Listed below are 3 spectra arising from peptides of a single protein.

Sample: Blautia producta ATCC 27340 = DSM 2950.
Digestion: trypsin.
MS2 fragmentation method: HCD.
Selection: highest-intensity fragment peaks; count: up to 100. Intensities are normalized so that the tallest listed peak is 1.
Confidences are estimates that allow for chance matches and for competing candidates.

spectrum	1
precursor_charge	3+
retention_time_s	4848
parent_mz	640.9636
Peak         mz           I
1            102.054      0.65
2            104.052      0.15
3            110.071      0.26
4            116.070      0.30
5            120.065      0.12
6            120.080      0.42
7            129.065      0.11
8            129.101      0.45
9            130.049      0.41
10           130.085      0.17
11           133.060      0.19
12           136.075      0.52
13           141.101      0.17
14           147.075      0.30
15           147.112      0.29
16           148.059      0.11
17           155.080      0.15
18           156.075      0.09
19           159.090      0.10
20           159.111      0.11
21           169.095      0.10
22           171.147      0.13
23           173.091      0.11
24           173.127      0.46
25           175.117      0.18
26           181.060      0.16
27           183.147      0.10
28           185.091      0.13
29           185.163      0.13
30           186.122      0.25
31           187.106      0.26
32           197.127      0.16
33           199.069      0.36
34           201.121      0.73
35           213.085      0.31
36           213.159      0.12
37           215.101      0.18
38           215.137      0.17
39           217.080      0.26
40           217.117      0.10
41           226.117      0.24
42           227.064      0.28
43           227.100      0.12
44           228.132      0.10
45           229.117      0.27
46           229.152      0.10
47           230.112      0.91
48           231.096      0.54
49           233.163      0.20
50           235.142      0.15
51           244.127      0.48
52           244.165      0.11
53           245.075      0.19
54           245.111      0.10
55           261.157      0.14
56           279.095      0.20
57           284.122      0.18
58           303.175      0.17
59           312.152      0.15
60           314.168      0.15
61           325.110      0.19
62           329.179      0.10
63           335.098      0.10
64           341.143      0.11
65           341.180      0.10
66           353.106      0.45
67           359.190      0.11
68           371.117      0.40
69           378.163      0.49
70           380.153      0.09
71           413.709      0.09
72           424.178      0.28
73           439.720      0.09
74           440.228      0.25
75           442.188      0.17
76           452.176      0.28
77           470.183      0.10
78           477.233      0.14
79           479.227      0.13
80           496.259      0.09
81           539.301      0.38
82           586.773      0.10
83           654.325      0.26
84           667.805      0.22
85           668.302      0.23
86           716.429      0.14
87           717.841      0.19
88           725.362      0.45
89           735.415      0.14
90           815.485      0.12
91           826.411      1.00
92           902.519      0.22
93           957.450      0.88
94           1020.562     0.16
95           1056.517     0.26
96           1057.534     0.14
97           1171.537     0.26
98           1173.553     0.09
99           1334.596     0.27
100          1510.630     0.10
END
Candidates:
- EDGSVVYDVMTADVHQR | very high
Annotation:
  102.054 a1
  104.052 immonium M
  110.071 immonium H
  136.075 immonium Y
  175.117 y1
  217.080 a2
  226.117 int. GSV-H2O
  227.064 b2-H2O
  244.127 int. GSV
  245.075 b2
  303.175 y2
  371.117 b4-H2O
  378.163 int. VYD
  413.709 y7^2+
  440.228 y3
  470.183 b5-H2O
  477.233 int. VVYD
  479.227 y8^2+
  539.301 y4
  654.325 y5
  667.805 y11^2+
  668.302 y11^2+ isotope
  725.362 y6
  826.411 y7
  957.450 y8
  1056.517 y9
  1171.537 y10
  1334.596 y11

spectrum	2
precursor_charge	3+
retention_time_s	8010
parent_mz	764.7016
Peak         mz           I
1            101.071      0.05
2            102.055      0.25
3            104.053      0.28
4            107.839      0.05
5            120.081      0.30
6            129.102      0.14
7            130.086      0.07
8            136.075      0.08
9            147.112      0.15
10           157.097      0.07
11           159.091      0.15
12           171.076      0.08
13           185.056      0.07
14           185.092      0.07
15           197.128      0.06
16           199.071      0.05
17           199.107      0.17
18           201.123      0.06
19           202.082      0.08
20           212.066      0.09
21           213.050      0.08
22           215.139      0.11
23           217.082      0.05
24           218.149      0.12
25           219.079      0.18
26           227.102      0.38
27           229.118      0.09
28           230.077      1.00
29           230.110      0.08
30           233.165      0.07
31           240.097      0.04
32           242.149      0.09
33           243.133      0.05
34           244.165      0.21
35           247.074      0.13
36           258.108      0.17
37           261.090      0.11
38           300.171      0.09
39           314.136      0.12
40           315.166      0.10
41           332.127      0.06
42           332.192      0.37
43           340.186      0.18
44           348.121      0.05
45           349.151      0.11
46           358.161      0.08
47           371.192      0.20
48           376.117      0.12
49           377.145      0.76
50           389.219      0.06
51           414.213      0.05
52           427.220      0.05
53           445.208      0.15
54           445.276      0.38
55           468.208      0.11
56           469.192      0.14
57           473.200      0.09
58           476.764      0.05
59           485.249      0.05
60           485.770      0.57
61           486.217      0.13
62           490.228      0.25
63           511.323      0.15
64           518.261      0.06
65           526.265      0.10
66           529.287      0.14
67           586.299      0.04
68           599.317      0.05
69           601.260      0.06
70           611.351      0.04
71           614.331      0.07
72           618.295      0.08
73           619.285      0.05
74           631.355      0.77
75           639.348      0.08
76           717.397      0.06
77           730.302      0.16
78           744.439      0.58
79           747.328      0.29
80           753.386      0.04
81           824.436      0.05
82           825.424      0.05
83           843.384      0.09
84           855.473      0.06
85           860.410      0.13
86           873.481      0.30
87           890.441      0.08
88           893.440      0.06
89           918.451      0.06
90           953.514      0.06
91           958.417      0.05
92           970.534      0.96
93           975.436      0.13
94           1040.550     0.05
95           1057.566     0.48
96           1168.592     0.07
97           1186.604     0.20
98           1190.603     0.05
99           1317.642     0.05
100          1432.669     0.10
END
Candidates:
- DNFIQEIDMESPEIWLNAK | very high
Annotation:
  101.071 immonium Q
  102.055 immonium E
  104.053 immonium M
  120.081 immonium F
  129.102 y1-H2O
  130.086 y1-NH3
  147.112 y1
  157.097 int. SP-CO
  159.091 immonium W
  185.092 int. SP
  199.071 int. ES-H2O
  199.107 int. PE-CO
  201.123 y2-NH3
  202.082 a2
  212.066 b2-H2O
  213.050 b2-NH3
  215.139 int. EI-CO
  217.082 int. ES
  218.149 y2
  219.079 int. DM-CO
  227.102 int. PE
  229.118 int. ID
  230.077 b2
  240.097 int. QE-H2O
  242.149 int. IQ
  243.133 int. EI
  247.074 int. DM
  258.108 int. QE
  261.090 int. ME
  300.171 int. IW
  314.136 int. ESP
  315.166 y3-NH3
  332.192 y3
  340.186 int. PEI
  348.121 int. MES
  349.151 a3
  358.161 int. EID
  371.192 int. IQE
  376.117 int. DME
  377.145 b3
  389.219 int. FIQ
  414.213 int. WLN
  427.220 int. SPEI
  445.276 y4
  473.200 b4-NH3
  476.764 y8-H2O^2+
  485.249 int. WLNA
  485.770 y8^2+
  486.217 int. QEID
  490.228 b4
  518.261 int. FIQE
  526.265 int. PEIW
  529.287 y9^2+
  601.260 b5-NH3
  614.331 y5-NH3
  631.355 y5
  639.348 int. PEIWL
  730.302 b6-NH3
  744.439 y6
  747.328 b6
  753.386 int. PEIWLN
  843.384 b7-NH3
  855.473 y7-H2O
  860.410 b7
  873.481 y7
  953.514 y8-NH3
  958.417 b8-NH3
  970.534 y8
  975.436 b8
  1057.566 y9
  1168.592 y10-H2O
  1186.604 y10
  1317.642 y11
  1432.669 y12

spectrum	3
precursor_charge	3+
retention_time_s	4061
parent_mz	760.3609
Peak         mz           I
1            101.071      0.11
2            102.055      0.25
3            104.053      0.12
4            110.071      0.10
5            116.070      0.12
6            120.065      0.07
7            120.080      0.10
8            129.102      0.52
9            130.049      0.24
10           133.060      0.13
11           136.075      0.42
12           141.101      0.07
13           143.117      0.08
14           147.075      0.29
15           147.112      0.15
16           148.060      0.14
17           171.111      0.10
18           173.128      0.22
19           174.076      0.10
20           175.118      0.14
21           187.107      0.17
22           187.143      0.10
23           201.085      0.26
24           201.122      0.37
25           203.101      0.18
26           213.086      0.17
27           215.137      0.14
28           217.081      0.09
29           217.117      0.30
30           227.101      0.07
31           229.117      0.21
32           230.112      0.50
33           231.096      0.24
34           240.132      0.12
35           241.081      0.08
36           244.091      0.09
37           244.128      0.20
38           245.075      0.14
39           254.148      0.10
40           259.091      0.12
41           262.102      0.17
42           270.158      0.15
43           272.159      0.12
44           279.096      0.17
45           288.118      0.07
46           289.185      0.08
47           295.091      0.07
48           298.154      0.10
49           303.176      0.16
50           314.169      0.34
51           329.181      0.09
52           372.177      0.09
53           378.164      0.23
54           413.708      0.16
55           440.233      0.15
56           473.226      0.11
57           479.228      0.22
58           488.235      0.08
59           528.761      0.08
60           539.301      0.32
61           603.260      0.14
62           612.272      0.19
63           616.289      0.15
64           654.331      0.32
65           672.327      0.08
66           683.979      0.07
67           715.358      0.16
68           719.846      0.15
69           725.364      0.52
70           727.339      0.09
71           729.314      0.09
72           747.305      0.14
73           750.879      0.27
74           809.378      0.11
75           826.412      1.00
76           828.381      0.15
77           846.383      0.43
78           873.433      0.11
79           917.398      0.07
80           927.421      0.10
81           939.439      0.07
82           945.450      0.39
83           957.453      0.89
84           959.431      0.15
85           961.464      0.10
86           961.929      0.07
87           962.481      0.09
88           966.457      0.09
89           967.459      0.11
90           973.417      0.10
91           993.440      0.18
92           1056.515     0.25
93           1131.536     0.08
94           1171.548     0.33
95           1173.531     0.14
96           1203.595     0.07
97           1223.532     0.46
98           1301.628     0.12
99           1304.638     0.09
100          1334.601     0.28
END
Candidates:
- TEKEDGSVVYDVMTADVHQR | very high
Annotation:
  101.071 immonium Q
  102.055 immonium E
  104.053 immonium M
  110.071 immonium H
  136.075 immonium Y
  175.118 y1
  187.107 int. SV
  203.101 a2
  213.086 b2-H2O
  217.081 int. ED-CO
  231.096 b2
  244.128 int. GSV
  245.075 int. ED
  270.158 y4^2+
  279.096 int. YD
  288.118 int. TAD
  303.176 y2
  378.164 int. VYD
  413.708 y7^2+
  440.233 y3
  473.226 b9^2+
  479.228 y8^2+
  488.235 b4
  528.761 y9^2+
  539.301 y4
  603.260 b5
  612.272 b11^2+
  654.331 y5
  725.364 y6
  729.314 b7-H2O
  747.305 b7
  809.378 y7-NH3
  826.412 y7
  828.381 b8-H2O
  846.383 b8
  927.421 b9-H2O
  939.439 y8-H2O
  945.450 b9
  957.453 y8
  1056.515 y9
  1171.548 y10
  1223.532 b11
  1334.601 y11

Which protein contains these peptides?
Uncharacterized protein (GXM18_23005, A0ABX6JD32).

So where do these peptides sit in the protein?
DNFIQEIDMESPEIWLNAK (21-39), TEKEDGSVVYDVMTADVHQR (51-70), EDGSVVYDVMTADVHQR (54-70).

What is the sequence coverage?
Sequence coverage: 39/76 residues, 51%.